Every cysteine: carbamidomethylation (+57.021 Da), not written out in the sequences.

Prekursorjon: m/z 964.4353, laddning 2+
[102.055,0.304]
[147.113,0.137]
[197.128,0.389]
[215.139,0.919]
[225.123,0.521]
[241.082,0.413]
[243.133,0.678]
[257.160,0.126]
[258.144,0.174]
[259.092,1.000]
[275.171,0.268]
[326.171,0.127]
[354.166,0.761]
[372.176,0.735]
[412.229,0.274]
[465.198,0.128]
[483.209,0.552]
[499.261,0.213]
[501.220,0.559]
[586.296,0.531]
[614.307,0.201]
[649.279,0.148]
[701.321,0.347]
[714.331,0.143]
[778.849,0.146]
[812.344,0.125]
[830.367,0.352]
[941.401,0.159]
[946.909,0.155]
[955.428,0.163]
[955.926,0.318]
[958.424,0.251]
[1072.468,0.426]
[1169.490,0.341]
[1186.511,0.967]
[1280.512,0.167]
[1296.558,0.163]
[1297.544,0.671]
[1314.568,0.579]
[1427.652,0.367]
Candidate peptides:
1) ELEELQNNQEN(deam)SSHQK (prob. 0.99)
PTMs: deamidation on N11 | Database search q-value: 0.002 | Protein's organism: Homo sapiens | Observed mass: 1926.856 Da
What each peak is: 102.055 [a1] | 147.113 [y1] | 215.139 [a2] | 225.123 [b2-H2O] | 241.082 [int. EE-H2O] | 243.133 [b2] | 257.160 [y2-H2O] | 258.144 [y2-NH3] | 259.092 [int. EE] | 275.171 [y2] | 354.166 [b3-H2O] | 372.176 [b3] | 412.229 [y3] | 483.209 [b4-H2O] | 499.261 [y4] | 501.220 [b4] | 586.296 [y5] | 614.307 [b5] | 649.279 [y11-NH3(2+)] | 701.321 [y6] | 714.331 [y12(2+)] | 778.849 [y13(2+)] | 830.367 [y7] | 941.401 [y8-NH3] | 955.428 [parent-H2O(2+)] | 955.926 [parent-NH3(2+)] | 958.424 [y8] | 1072.468 [y9] | 1169.490 [y10-NH3] | 1186.511 [y10] | 1296.558 [y11-H2O] | 1297.544 [y11-NH3] | 1314.568 [y11] | 1427.652 [y12]

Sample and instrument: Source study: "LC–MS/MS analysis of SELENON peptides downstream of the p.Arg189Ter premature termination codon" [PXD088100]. Source organism: Homo sapiens. Conditions of this sample: strain: HEK293; material: cultured cells; genotype: expressing wild-type SELENON (FLAG-tagged); treatment: sodium selenite; dose: 1 µM; extract: whole-cell lysate, gel-separated. Proteins were subjected to digestion with trypsin. Note that the data were acquired on Q Exactive with HCD fragmentation.